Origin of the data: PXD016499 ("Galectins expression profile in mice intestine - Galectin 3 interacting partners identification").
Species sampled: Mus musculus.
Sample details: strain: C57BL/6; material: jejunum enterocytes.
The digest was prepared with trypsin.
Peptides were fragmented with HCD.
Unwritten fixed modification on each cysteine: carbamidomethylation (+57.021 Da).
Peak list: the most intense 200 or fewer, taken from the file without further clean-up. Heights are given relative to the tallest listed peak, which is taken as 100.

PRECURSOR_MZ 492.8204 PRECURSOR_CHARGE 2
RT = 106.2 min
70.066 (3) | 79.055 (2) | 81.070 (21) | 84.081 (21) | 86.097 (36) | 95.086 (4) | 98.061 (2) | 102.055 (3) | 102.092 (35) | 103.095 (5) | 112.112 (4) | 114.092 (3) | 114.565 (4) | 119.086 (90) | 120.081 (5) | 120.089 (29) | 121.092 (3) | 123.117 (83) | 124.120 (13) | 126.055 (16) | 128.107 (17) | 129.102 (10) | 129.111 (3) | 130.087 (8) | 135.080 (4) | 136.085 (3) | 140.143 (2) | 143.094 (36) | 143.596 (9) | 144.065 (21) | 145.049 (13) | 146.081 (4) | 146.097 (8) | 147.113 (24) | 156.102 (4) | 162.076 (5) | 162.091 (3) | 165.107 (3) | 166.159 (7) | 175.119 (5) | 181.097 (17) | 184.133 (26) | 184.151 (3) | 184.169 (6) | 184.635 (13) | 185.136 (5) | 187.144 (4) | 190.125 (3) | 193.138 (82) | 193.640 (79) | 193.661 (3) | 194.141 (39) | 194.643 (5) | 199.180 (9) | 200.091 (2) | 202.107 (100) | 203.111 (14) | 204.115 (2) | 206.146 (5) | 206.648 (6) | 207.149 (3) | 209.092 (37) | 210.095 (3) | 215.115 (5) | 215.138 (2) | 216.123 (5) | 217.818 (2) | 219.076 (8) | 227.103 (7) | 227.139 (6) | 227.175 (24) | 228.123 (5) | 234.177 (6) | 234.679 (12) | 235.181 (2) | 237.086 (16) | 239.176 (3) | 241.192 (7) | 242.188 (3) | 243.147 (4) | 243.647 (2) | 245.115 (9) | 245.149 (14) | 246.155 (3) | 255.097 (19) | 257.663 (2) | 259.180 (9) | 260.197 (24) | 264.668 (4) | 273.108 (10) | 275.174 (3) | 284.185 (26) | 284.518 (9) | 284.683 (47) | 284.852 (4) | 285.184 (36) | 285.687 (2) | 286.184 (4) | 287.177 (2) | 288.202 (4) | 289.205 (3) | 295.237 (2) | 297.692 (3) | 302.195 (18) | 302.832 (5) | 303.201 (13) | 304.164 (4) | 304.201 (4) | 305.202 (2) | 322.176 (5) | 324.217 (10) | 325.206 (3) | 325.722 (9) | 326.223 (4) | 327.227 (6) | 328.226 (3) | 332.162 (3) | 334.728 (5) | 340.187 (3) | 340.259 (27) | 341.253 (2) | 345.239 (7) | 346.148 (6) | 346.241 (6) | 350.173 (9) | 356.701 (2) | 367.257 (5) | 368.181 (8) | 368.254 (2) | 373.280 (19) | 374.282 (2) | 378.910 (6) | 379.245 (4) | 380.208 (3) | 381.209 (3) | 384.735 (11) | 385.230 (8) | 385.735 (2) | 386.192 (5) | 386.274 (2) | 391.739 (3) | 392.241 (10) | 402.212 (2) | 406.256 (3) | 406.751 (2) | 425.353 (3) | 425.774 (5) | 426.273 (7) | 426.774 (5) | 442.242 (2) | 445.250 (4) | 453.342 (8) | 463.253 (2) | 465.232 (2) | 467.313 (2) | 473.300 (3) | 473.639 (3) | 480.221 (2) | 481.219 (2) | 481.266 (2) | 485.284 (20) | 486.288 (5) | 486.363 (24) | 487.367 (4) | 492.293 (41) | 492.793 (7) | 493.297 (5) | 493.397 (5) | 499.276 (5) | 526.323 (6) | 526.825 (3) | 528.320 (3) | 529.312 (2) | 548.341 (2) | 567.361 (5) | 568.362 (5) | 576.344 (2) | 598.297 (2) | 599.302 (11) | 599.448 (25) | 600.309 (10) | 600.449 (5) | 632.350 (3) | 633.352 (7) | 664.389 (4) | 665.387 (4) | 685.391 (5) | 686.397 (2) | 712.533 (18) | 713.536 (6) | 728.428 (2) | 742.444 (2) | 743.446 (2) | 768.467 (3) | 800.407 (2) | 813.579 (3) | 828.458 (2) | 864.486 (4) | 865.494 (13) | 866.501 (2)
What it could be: {"(ac)-ETLLLLLK": "80%"}
Measured neutral mass: 983.626 Da
Interpreted peaks:
imm. K-17	84.081
imm. L/I	86.097
imm. E	102.055
y1-18	129.102
y1-17	130.087
a1	144.065
y1	147.113
y2-18	242.188
a2	245.115
b2-18	255.097
y2	260.197
b2	273.108
b3-18	368.181
y3	373.280
y3 iso1	374.282
b3	386.192
b4-18	481.266
y4	486.363
y4 iso1	487.367
b4	499.276
y5	599.448
y5 iso1	600.449
y6	712.533
y6 iso1	713.536
y7	813.579